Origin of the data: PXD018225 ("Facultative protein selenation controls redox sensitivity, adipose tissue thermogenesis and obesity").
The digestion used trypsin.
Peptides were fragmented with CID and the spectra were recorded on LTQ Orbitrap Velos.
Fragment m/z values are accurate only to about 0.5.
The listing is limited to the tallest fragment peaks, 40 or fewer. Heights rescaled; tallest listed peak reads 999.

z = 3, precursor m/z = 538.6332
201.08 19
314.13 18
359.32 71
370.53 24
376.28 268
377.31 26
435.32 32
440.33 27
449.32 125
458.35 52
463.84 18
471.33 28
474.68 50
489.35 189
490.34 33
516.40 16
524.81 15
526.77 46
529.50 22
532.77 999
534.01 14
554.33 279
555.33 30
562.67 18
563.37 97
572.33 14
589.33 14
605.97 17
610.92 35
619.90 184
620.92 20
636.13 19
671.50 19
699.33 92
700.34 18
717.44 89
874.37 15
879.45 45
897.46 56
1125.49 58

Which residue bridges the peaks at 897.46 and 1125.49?
That is a gap of 228.03, so it matches cysteine (C) with N-ethylmaleimide (residue mass 228.06).

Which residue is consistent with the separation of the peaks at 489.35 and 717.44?
Here the gap is 228.09, a match for cysteine (C) with N-ethylmaleimide with its residue mass of 228.06.

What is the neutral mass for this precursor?
The value is 1612.878 Da, the product of (m/z − 1.00728) and 3.

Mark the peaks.
y(1) 376.28
y(2) 489.35
y(3) 717.44
y(5)++ 458.35
b(3) 699.33
b(5) 897.46
b(6) 1125.49
b(7)++ 619.90
b(5)-H2O 879.45
b(5)-H2O++ 440.33
b(6)-H2O++ 554.33
b(7)-H2O++ 610.92
b(5)++ or y(5)-H2O++ 449.32
b(6)++ or y(6)-H2O++ 563.37
p-H2O+++ 532.77
y(1) isotope 377.31
y(2) isotope 490.34
b(3) isotope 700.34

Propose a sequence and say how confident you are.
- [TMT6plex]-LQC[Nethylmaleimide]PTC[Nethylmaleimide]IK[TMT6plex] - high

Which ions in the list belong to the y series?
y1, y2, y3 and y5.

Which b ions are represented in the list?
b3, b5, b6 and b7.